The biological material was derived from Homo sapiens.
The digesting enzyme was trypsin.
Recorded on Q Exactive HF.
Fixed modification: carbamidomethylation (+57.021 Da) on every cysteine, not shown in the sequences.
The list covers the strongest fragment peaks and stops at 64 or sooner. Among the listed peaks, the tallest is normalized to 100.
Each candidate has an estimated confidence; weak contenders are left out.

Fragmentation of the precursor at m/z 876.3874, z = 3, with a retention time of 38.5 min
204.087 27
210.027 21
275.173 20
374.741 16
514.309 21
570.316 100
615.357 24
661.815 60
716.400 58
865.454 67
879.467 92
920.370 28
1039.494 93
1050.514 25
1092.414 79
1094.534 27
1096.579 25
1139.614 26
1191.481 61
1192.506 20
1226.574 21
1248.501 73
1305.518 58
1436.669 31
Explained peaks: 514.309 [y4] | 615.357 [y5] | 716.400 [y6] | 879.467 [y7] | 1039.494 [y8] | 661.815 [y10^2] | 1436.669 [y12] | 920.370 [b7] | 1092.414 [b9] | 1191.481 [b10] | 1248.501 [b11] | 1305.518 [b12]
Peptide: NYCRNPDGDVGGPWCYTTNPRK, probability 0.90
Modifications: only the fixed ones
Molecular formula: C111H163N35O36S2
Calculated monoisotopic mass: 2626.1441 Da
Error: -1.4 ppm
Share of listed intensity explained: 63%
Cleavages seen: 10 of 21
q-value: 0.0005
Protein match: Plasminogen (PLG, P00747)
Organism: Homo sapiens
Neutral mass: 2626.140 Da
Order taken from the database: N1-D7, G8-D9, P13-W14, N19-K22